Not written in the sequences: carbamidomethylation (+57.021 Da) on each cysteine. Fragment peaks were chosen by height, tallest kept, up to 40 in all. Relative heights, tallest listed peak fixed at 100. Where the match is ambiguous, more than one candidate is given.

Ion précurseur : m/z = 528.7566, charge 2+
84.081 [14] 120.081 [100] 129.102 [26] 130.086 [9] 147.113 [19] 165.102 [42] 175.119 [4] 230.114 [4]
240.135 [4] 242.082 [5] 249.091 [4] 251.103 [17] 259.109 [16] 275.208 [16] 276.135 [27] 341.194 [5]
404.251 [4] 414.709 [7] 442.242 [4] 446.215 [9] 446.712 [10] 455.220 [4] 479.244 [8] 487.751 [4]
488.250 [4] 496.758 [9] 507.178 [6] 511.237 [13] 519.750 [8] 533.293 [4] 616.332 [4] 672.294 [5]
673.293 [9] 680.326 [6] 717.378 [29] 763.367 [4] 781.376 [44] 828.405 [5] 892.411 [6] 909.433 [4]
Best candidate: FQTM(ox)EEKK, high, 99%
Modified residues: oxidation on M4; Chemical formula: C45H73N11O16S; Calculated monoisotopic mass: 1055.4957 Da; Error: +2.7 ppm; Share of listed intensity explained: 74%; Protein match: Large ribosomal subunit protein uL3 (RPL3, P39023); Protein's organism: Homo sapiens; Measured neutral mass: 1055.499 Da
Peaks accounted for:
- 147.113: y1
- 275.208: y2
- 404.251: y3
- 533.293: y4
- 680.326: y5
- 781.376: y6
- 909.433: y7
- 455.220: y7^2+
- 276.135: b2
- 129.102: y1-H2O
- 130.086: y1-NH3
- 616.332: y5-CH4SO
- 717.378: y6-CH4SO
- 763.367: y6-H2O
- 892.411: y7-NH3
- 446.215: y7-H2O^2+
- 446.712: y7-NH3^2+
- 259.109: b2-NH3
- 496.758: precursor-CH4SO^2+
- 519.750: precursor-H2O^2+
- 230.114: internal QT
- 249.091: internal TM(ox)
- 507.178: internal TM(ox)EE
- 84.081: Imm-K-NH3
- 120.081: Imm-F

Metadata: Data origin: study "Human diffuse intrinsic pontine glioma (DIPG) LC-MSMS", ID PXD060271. Sampled organism(s): Homo sapiens. The protein sample was treated with trypsin for digestion. Run on Q Exactive HF, fragmented with HCD.